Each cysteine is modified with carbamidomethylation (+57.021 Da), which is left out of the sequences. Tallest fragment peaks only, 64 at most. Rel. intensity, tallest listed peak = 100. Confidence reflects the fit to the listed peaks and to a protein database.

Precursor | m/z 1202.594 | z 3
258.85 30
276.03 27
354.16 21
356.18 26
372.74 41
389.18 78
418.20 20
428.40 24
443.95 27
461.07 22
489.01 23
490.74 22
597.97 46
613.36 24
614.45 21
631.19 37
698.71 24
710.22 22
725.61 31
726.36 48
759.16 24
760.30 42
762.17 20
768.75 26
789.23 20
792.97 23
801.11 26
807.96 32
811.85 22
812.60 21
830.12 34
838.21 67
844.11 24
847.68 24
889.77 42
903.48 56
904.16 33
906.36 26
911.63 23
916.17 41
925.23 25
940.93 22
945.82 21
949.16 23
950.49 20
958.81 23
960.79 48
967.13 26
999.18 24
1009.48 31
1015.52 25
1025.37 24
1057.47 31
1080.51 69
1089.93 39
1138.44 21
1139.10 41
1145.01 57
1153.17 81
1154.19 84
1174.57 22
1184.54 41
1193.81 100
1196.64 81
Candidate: KLNESHEELQMTHDLLKEEPDTDLQ[Deamidated]LELEK
Confidence in the match: toss-up, 55%
Runners-up: KLNESHEELQMTHDLLKEEPDTDLQLELEK isolated at M+1 - long shot, 20%
Neutral mass: 3604.760 Da
Peaks accounted for for the leading candidate:
276.03	y2
356.18	b3
389.18	y3
613.36	y5-H2O
631.19	y5
760.30	y6
789.23	b13++
838.21	b7
903.48	b15++
1080.51	b9
1153.17	b19++
1196.64	precursor-H2O+++

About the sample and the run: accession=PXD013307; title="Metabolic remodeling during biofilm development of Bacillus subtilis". Organism: Bacillus subtilis subsp. subtilis NCIB 3610 = ATCC 6051 = DSM 10. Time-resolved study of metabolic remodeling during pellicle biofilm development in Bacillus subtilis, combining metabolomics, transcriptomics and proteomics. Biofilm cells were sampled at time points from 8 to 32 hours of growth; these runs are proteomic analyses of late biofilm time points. Sample details: strain: NCIB 3610; material: pellicle biofilm cells; time: 28 h. The protease used was trypsin. Precursors were fragmented using HCD. The fragment scans are low resolution (about ±0.5 m/z).